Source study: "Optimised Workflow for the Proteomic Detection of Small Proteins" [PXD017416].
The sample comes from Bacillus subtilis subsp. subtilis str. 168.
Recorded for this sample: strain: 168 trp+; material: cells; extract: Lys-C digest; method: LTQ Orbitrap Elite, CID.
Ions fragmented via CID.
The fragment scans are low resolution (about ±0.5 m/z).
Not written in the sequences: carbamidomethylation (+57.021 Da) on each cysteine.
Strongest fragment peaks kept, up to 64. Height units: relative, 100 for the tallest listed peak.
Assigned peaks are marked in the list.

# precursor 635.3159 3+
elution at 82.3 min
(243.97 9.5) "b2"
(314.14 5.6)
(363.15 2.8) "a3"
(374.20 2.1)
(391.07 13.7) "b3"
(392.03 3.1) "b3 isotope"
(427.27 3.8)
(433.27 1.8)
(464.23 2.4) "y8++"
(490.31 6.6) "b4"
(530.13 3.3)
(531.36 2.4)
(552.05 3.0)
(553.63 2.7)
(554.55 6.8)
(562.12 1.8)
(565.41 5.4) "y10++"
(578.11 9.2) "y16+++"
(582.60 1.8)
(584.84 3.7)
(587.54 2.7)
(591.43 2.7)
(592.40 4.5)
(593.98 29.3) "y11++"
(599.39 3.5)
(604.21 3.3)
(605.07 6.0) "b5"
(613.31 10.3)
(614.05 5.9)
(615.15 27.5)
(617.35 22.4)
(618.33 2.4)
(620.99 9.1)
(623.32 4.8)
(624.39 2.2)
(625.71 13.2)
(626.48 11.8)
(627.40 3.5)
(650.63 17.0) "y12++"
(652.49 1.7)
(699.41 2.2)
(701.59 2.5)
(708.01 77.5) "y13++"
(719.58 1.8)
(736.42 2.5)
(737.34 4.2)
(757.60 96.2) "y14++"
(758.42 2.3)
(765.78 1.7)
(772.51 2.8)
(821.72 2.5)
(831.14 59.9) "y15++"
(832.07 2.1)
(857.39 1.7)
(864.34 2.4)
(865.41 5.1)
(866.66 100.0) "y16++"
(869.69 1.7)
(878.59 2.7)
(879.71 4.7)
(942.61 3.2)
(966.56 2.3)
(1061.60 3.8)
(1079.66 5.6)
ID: [+43.0058]-EAFVDIGAMHARSTVEK
How sure: fairly confident, 90%
Other possibilities: none
Mods: carbamylation on the N-terminus
Elemental formula: C81H130N24O27S
Calculated monoisotopic mass: 1902.9258 Da
Precursor error: +0.0 ppm
Share of listed intensity explained: 66%
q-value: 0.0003
Species: Bacillus subtilis
Neutral mass: 1902.926 Da
Order not fixed by the main ion series: A8-M9, H10-K17